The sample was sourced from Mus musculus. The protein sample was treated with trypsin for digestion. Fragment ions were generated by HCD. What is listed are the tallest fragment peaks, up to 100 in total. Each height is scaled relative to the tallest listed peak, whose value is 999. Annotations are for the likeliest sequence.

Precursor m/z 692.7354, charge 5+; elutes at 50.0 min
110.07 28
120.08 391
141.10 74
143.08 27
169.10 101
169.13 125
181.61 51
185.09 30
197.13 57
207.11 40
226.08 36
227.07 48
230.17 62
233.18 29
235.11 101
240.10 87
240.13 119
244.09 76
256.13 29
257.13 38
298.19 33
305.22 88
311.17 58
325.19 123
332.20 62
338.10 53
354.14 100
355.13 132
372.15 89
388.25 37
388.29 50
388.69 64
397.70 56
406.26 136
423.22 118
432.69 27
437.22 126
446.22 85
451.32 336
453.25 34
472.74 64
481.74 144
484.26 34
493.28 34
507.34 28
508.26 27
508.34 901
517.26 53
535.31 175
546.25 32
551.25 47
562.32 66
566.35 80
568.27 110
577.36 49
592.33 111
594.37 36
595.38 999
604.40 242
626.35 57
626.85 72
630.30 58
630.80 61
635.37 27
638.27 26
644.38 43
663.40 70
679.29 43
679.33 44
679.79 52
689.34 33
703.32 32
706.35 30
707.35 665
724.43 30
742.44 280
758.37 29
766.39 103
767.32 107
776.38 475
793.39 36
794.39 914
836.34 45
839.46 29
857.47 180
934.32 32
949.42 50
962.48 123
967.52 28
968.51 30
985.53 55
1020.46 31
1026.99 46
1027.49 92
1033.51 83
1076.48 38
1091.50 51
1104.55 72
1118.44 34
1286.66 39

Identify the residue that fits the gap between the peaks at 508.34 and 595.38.
The interval measures 87.04 and matches serine (S), residue mass 87.03.

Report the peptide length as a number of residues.
26 residues long.

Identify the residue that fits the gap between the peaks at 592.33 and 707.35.
The separation is 115.02, consistent with aspartate (D) at residue mass 115.03.

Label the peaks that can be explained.
y(1) (451.32); y(2) (508.34); y(3) (595.38); y(3)++ (298.19); y(4) (742.44); y(5) (857.47); y(6) (985.53); b(1) (406.26); b(2) (535.31); b(3) (592.33); b(4) (707.35); b(5) (794.39); b(7) (962.48); b(8) (1033.51); b(9) (1104.55); y(3)-H2O (577.36); y(4)-H2O (724.43); y(5)-H2O (839.46); y(6)-H2O (967.52); y(6)-NH3 (968.51); y(6)-H2O++ (484.26); b(4)-H2O (689.34); b(5)-H2O (776.38); b(11)-H3PO4 (1286.66); b(17)-H3PO4++ (1026.99); a(5) (766.39); int. PA-CO (141.10); int. AA (143.08); int. PA (169.10); int. PV-CO (169.13); int. SP (185.09); int. PV (197.13); int. FS-CO (207.11); int. FS (235.11); int. PAA (240.13); int. QD (244.09); int. SPA (256.13); int. QQ (257.13); int. PAAA (311.17); int. PVQ (325.19); int. QQD (372.15); int. PVQQ (453.25); int. PVQQD (568.27); int. PQM(ox)HQ (638.27); int. PQM(ox)HQE (767.32); imm H (110.07); imm F (120.08); intact tag (305.22); b(17)-H3PO4++ iso1 (1027.49)

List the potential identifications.
(tmtpro)-TEGDSPAAALS(ph)PQM(ox)HQEPVQQDFSGK(tmtpro) [0.99]

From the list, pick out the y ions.
y1, y2, y3, y4, y5 and y6.

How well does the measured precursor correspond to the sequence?
That is an error of +2.8 ppm, since the calculated m/z is 692.7335.